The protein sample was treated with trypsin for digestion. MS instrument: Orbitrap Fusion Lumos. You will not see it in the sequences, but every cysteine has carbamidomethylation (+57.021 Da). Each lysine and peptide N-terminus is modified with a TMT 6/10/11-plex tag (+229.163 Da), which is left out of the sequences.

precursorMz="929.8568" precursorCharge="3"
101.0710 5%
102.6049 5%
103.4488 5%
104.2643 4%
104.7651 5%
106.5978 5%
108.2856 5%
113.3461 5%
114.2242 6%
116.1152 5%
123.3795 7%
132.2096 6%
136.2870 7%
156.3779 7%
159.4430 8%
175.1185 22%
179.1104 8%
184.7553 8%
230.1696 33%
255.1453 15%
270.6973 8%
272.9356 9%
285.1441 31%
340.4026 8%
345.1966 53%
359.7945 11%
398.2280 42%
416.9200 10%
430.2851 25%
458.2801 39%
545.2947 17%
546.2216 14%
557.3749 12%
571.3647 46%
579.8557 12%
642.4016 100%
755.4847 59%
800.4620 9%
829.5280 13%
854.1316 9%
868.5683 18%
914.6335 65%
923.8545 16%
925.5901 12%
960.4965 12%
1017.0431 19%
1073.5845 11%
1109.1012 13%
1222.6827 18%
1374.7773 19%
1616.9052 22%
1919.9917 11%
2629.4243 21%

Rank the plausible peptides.
DIIAILGMDELSEEDKLVVAR, 99%

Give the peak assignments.
642.4016 (b4), 914.6335 (y6), 755.4847 (b5), 345.1966 (b1), 571.3647 (b3), 458.2801 (b2), 230.1696 (cleaved tag), 430.2851 (a2), 1616.9052 (y12), 175.1185 (y1), 1017.0431 (y16++), 1374.7773 (y10), 868.5683 (b6), 923.8545 (precursor-H2O+++), 1109.1012 (y18++), 925.5901 (b7), 579.8557 (y8++), 557.3749 (y5), 960.4965 (y15++), 1919.9917 (y15), 1073.5845 (y17++)

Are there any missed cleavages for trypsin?
Yes, 1; the enzyme did not cut after K16.